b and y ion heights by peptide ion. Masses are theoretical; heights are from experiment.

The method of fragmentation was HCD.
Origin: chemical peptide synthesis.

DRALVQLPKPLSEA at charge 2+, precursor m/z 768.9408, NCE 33
> 219.098(3) "y(2)"
> 272.135(7) "b(2)"
> 306.130(20) "y(3)"
> 398.737(5) "b(7)++"
> 419.214(5) "y(4)"
> 447.264(2) "b(8)++"
> 456.257(13) "b(4)"
> 511.311(1) "b(9)++"
> 516.266(100) "y(5)"
> 555.325(27) "b(5)"
> 559.838(29) "b(10)++"
> 616.380(9) "b(11)++"
> 644.361(6) "y(6)"
> 659.896(3) "b(12)++"
> 683.383(49) "b(6)"
> 711.427(12) "y(13)++"
> 724.417(8) "b(13)++"
> 741.414(20) "y(7)"
> 796.468(95) "b(7)"
> 854.498(4) "y(8)"
> 893.520(5) "b(8)"
> 1021.615(78) "b(9)"
> 1081.625(2) "y(10)"
> 1231.752(1) "b(11)"

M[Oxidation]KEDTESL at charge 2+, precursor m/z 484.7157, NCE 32
> 132.102(83) "y(1)"
> 219.134(100) "y(2)"
> 276.138(16) "b(2)"
> 311.131(3) "b(5)++"
> 375.652(4) "b(6)++"
> 405.180(12) "b(3)"
> 419.168(3) "b(7)++"
> 520.207(16) "b(4)"
> 621.255(19) "b(5)"
> 750.297(30) "b(6)"
> 821.389(2) "y(7)"
> 837.329(15) "b(7)"

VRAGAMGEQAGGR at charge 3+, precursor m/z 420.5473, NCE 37
> 175.119(35) "y(1)"
> 180.603(3) "y(4)++"
> 232.140(10) "y(2)"
> 256.177(9) "b(2)"
> 289.162(88) "y(3)"
> 327.214(2) "b(3)"
> 360.199(100) "y(4)"
> 384.235(11) "b(4)"
> 455.272(85) "b(5)"
> 488.258(47) "y(5)"
> 586.313(32) "b(6)"
> 617.300(6) "y(6)"
> 643.334(70) "b(7)"
> 674.322(19) "y(7)"
> 772.377(28) "b(8)"
> 900.436(3) "b(9)"

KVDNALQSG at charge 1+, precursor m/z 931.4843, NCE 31
> 291.130(35) "y(3)"
> 343.198(37) "b(3)"
> 457.241(22) "b(4)"
> 528.278(58) "b(5)"
> 641.362(100) "b(6)"
> 769.420(73) "b(7)"
> 856.452(39) "b(8)"

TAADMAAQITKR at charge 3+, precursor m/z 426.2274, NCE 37
> 173.092(52) "b(2)"
> 175.119(71) "y(1)"
> 244.129(4) "b(3)"
> 259.176(2) "y(4)++"
> 303.214(10) "y(2)"
> 323.206(4) "y(5)++"
> 358.724(10) "y(6)++"
> 359.156(4) "b(4)"
> 394.243(10) "y(7)++"
> 404.262(37) "y(3)"
> 459.763(10) "y(8)++"
> 517.346(50) "y(4)"
> 645.404(50) "y(5)"
> 716.441(100) "y(6)"
> 787.478(84) "y(7)"
> 918.519(21) "y(8)"
> 1033.546(8) "y(9)"

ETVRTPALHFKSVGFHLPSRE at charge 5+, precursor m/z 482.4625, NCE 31
> 148.060(1) "y(1)"
> 244.627(14) "y(4)++"
> 301.169(2) "y(5)++"
> 369.698(7) "y(6)++"
> 391.194(6) "y(3)"
> 443.233(1) "y(7)++"
> 471.743(8) "y(8)++"
> 488.246(100) "y(4)"
> 514.272(15) "y(13)+++"
> 521.277(4) "y(9)++"
> 551.967(7) "y(14)+++"
> 564.793(7) "y(10)++"
> 575.646(12) "y(15)+++"
> 601.330(17) "y(5)"
> 603.325(3) "b(16)+++"
> 607.997(18) "y(16)+++"
> 628.841(6) "y(11)++"
> 641.679(1) "y(17)+++"
> 702.375(8) "y(12)++"
> 738.389(5) "y(6)"
> 770.905(3) "y(13)++"
> 827.447(3) "y(14)++"
> 942.479(1) "y(8)"
> 1128.580(1) "y(10)"

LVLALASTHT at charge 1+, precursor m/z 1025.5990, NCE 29
> 213.160(17) "b(2)"
> 257.124(86) "y(2)"
> 326.244(34) "b(3)"
> 358.172(44) "y(3)"
> 397.281(85) "b(4)"
> 445.204(100) "y(4)"
> 510.365(45) "b(5)"
> 516.241(82) "y(5)"
> 581.402(64) "b(6)"
> 629.325(47) "y(6)"
> 668.434(21) "b(7)"
> 700.362(33) "y(7)"
> 769.482(9) "b(8)"
> 813.446(33) "y(8)"
> 906.541(46) "b(9)"
> 912.515(3) "y(9)"